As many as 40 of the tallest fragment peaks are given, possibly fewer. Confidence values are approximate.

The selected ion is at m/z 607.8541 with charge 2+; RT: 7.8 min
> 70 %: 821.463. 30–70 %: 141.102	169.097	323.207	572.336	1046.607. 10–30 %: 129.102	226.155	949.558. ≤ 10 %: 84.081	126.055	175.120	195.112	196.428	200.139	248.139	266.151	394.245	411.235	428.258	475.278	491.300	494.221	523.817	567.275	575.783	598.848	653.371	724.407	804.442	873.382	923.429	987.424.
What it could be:
1) APPKPAPQPGVR 0.99
Monoisotopic mass: 1213.6931 Da | Mass error: +0.4 ppm | Explained intensity: 93% | Bonds covered: 8 of 11 | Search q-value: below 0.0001 | Protein match: Phosphoacetylglucosamine mutase (SMACR_05188, A0A8S8ZSI7) | Organism: Sordaria macrospora | Neutral mass: 1213.694 Da | Order not shown by the fragments: P7-Q8, P9-V11
Explained peaks: 84.081 = imm. K-NH3 | 141.102 = a(2) | 169.097 = b(2) | 175.120 = y(1) | 195.112 = int PP | 226.155 = int PK | 248.139 = b(3)-H2O | 266.151 = b(3) | 323.207 = int PPK | 394.245 = b(4) | 411.235 = y(8)++ | 428.258 = y(4) | 475.278 = y(9)++ | 491.300 = b(5) | 523.817 = y(10)++ | 572.336 = y(11)++ | 598.848 = precursor-H2O++ | 653.371 = y(6) | 724.407 = y(7) | 804.442 = y(8)-NH3 | 821.463 = y(8) | 949.558 = y(9) | 1046.607 = y(10)

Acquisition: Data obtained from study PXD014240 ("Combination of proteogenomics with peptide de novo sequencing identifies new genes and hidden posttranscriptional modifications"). The sample material stems from Sordaria macrospora. Experimental condition: strain: R19027 (wild type); genotype: wild type; genome: PRJNA391581; material: mycelium; time: 7 days; medium: BMM liquid medium; method: trypsin digestion, pH 8. Proteolytic enzyme: trypsin.